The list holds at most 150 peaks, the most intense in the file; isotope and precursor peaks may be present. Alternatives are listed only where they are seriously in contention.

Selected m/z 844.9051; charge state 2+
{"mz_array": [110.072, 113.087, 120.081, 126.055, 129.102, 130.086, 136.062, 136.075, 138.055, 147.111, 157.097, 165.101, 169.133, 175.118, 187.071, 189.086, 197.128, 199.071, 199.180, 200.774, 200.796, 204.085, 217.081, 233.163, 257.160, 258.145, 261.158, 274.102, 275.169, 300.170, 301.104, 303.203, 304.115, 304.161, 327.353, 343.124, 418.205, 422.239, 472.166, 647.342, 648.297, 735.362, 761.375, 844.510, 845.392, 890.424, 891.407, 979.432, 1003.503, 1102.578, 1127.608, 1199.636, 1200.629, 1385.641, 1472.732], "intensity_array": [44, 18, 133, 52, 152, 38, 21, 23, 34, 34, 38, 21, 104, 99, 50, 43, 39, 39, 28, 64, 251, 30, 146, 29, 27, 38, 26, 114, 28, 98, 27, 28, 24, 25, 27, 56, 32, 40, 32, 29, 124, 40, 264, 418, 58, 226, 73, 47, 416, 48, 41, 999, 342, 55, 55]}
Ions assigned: y10 (1199.636), y8 (1003.503), y10 iso1 (1200.629), y6 (761.375), y7 (890.424), b2 (217.081), y5 (648.297), internal ESG (274.102), internal PV-CO (169.133), y1 (175.118), b4-H2O (343.124), b13 (1385.641), y13 (1472.732), internal GE (187.071), y9 (1102.578), a2 (189.086), b2-H2O (199.071), internal PV (197.128), y3 (418.205), b5-H2O (472.166), y2 (304.161), b3 (304.115)
Interpretation: SESGEPVLELTENER
Match confidence: confident
Modifications: none | Elemental formula: C69H113N19O30 | Share of listed intensity explained: 62% | Cleavages seen: 11 of 14 | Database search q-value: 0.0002 | Precursor neutral mass: 1687.796 Da | Residues the ladder does not order: S1-E2, G4-E5, T11-E12

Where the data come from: Source species: Apis mellifera. Digested with trypsin. The instrument used was Q Exactive.